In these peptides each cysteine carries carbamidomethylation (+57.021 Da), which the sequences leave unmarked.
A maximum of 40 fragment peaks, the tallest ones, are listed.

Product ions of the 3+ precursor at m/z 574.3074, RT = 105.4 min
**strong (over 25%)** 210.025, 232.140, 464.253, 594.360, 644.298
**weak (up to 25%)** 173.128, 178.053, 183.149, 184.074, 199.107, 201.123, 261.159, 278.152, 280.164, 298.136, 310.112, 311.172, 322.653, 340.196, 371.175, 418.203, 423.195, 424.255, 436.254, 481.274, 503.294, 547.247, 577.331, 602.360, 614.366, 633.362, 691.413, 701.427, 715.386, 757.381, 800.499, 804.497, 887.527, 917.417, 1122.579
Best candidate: LGPNVLPICLPEADGR, probability 0.99
Modifications: only the fixed ones | Explained intensity: 60% | Bond coverage: 9 of 15 | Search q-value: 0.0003 | From protein: Mannan-binding lectin serine protease 2 (LOC106597909, A0A1S3QWE3) | Protein positions: 541-556 | Measured neutral mass: 1719.900 Da | Order not fixed by the main ion series: L1-V5, A13-D14, G15-R16
Annotated peaks: 232.140 (y2); 418.203 (y4); 547.247 (y5); 644.298 (y6); 322.653 (y6²⁺); 757.381 (y7); 917.417 (y8); 481.274 (b5); 594.360 (b6); 691.413 (b7); 804.497 (b8); 464.253 (b5-NH3); 577.331 (b6-NH3); 311.172 (internal PNV); 371.175 (internal PIC); 424.255 (internal PNVL)

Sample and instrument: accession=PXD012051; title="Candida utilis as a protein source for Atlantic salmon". This one is from Salmo salar. Conditions of this sample: material: blood plasma. Peptides were produced with trypsin as the protease. Instrument = Q Exactive.